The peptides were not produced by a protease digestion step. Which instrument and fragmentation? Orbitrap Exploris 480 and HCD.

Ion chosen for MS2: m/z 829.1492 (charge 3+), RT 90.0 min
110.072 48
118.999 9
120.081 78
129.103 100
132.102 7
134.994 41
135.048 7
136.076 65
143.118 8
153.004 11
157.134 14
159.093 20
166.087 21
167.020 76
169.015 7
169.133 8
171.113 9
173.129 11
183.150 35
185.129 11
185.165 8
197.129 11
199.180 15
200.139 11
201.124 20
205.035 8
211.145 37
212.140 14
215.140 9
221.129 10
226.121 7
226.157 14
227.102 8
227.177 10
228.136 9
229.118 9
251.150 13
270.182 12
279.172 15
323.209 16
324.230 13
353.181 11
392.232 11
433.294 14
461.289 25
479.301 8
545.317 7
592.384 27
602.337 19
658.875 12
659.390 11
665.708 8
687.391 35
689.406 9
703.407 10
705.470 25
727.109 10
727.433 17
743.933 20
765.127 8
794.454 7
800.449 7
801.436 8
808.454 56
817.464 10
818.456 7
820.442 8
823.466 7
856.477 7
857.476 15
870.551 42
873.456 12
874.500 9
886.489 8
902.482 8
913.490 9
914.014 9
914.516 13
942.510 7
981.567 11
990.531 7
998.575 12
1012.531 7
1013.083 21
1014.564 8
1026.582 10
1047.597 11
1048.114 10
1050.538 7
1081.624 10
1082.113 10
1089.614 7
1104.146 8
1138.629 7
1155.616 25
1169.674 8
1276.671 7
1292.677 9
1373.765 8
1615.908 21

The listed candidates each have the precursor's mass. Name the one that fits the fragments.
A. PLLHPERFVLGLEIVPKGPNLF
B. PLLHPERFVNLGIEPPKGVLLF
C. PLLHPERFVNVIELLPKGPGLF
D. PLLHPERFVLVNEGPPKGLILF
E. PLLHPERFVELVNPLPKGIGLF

Option B.

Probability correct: 99%
Annotated peaks: 166.087 is y1, 279.172 is y2, 870.551 is y8, 1013.083 is y18++, 1081.624 is y19++, 211.145 is b2, 324.230 is b3, 461.289 is b4, 687.391 is b6, 1089.614 is b9, 545.317 is b9++, 602.337 is b10++, 658.875 is b11++, 1373.765 is b12, 743.933 is b13++, 1615.908 is b14, 808.454 is b14++, 1047.597 is b19++, 1104.146 is b20++, 981.567 is y9-H2O, 183.150 is a2, 433.294 is a4, 659.390 is a6, 823.466 is precursor-NH3+++, 270.182 is internal GVL, 323.209 is internal PPK, 479.301 is internal PPKGV, 592.384 is internal PPKGVL, 110.072 is imm(H), 120.081 is imm(F)